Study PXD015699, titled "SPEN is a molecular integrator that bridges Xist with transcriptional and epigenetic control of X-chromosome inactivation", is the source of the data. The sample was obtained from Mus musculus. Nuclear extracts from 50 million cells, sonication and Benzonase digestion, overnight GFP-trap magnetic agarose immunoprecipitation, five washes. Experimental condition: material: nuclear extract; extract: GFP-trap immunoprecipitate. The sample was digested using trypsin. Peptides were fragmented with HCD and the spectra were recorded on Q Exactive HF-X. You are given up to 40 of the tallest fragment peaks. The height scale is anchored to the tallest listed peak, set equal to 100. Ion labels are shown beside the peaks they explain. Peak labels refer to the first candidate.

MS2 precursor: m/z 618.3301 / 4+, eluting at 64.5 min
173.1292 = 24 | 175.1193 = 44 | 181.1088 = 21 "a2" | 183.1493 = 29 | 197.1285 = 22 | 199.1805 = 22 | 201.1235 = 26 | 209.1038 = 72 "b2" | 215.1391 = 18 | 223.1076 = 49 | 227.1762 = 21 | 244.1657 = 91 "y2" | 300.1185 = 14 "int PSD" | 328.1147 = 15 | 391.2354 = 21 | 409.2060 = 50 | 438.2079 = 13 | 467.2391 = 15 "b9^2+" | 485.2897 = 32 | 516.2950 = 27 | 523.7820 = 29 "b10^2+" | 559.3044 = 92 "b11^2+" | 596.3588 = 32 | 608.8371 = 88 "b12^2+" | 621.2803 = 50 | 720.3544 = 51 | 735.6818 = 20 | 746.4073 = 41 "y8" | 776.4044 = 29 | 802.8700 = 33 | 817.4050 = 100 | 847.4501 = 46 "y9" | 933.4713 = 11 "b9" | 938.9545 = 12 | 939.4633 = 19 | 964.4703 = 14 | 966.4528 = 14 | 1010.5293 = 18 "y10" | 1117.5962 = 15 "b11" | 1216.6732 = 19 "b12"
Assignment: AHSKPLPSDIAVIMYTSGSTGIPK, 90%
Monoisotopic mass: 2469.2937 Da
Share of listed intensity explained: 42%
Protein match: Fatty acid CoA ligase Acsl3 (Acsl3, Q9CZW4)
Position in protein: 272-295
Taxon: Mus musculus
Order taken from the database: A1-H2, S3-D9, I13-M14, S17-I22, P23-K24